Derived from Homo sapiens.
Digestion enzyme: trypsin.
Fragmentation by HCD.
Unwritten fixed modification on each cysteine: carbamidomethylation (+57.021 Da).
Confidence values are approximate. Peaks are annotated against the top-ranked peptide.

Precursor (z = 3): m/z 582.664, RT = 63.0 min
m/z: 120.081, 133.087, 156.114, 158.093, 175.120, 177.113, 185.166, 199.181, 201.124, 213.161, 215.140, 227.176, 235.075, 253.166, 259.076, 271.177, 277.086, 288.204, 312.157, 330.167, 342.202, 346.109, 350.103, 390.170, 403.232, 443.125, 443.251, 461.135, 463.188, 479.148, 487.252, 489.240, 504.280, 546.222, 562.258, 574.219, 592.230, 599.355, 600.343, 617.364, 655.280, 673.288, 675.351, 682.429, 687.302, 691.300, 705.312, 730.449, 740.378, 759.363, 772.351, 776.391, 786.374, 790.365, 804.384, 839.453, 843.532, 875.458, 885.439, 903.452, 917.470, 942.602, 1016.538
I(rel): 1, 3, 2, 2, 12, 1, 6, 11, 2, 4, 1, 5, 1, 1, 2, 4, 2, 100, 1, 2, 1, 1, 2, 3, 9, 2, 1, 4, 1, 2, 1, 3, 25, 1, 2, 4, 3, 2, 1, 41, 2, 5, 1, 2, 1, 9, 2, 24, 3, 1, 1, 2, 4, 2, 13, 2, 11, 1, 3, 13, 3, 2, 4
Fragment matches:
175.120: y1
288.204: y2
403.232: y3
504.280: y4
617.364: y5
730.449: y6
843.532: y7
942.602: y8
213.161: b2
342.202: b3
489.240: b4
691.300: b6
804.384: b7
903.452: b8
1016.538: b9
158.093: y1-NH3
271.177: y2-NH3
487.252: y4-NH3
599.355: y5-H2O
600.343: y5-NH3
673.288: b6-H2O
786.374: b7-H2O
839.453: b8-CH4SO
885.439: b8-H2O
185.166: a2
776.391: a7
875.458: a8
199.181: internal LL-CO
215.140: internal IT
227.176: internal LL
235.075: internal M(+15.99)S
259.076: internal EM(+15.99)-H2O
277.086: internal EM(+15.99)
312.157: internal ITD-H2O
330.167: internal ITD
350.103: internal M(+15.99)SD
390.170: internal LEM(+15.99)
443.251: internal LITD
463.188: internal M(+15.99)SDI
479.148: internal EM(+15.99)SD
Possible sequences: {"VLEM(+15.99)SDIVLLITDIR": 0.99}
Monoisotopic mass: 1744.9645 Da
Bond coverage: 12 of 14
Observed mass: 1744.970 Da
Order taken from the database: V1-L2, S5-D6